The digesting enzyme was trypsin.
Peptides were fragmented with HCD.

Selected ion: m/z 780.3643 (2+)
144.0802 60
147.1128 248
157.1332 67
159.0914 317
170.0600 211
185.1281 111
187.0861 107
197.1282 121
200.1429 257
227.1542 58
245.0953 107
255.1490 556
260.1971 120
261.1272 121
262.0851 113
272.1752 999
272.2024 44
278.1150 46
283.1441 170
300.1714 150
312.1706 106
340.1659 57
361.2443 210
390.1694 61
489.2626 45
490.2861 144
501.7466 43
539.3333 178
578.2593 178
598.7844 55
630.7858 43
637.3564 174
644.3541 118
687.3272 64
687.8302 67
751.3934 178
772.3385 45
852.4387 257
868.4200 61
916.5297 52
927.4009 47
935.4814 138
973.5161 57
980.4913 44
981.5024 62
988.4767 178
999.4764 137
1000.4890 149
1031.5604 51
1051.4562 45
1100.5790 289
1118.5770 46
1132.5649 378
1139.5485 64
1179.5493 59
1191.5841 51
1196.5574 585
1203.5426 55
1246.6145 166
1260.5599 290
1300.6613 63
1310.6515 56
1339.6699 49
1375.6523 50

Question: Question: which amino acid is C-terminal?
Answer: K = lysine.

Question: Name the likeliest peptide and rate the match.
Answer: WLGGM[+15.9949]M[+15.9949]TNFETIK (99%)

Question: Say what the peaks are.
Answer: 147.1128 is y1 | 159.0914 is immonium W | 260.1971 is y2 | 262.0851 is internal GGM[+15.9949] | 272.1752 is a2 | 300.1714 is b2 | 361.2443 is y3 | 490.2861 is y4 | 598.7844 is y11-CH4SO^2 | 630.7858 is y11^2 | 637.3564 is y5 | 687.3272 is y12^2 | 687.8302 is y12^2 iso1 | 751.3934 is y6 | 852.4387 is y7 | 935.4814 is y8-CH4SO | 999.4764 is y8 | 1196.5574 is y11-CH4SO | 1203.5426 is y10 | 1260.5599 is y11

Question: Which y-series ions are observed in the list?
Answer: y1, y2, y3, y4, y5, y6, y7, y8, y10, y11 and y12.

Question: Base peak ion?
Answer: That's a2 at m/z 272.1752, in other words the first 2 residues (WL), charge 1+, minus CO.

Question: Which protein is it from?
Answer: Small ribosomal subunit protein uS2 (rpsB, Q6MGY6, Bdellovibrio bacteriovorus), residues 96 to 108.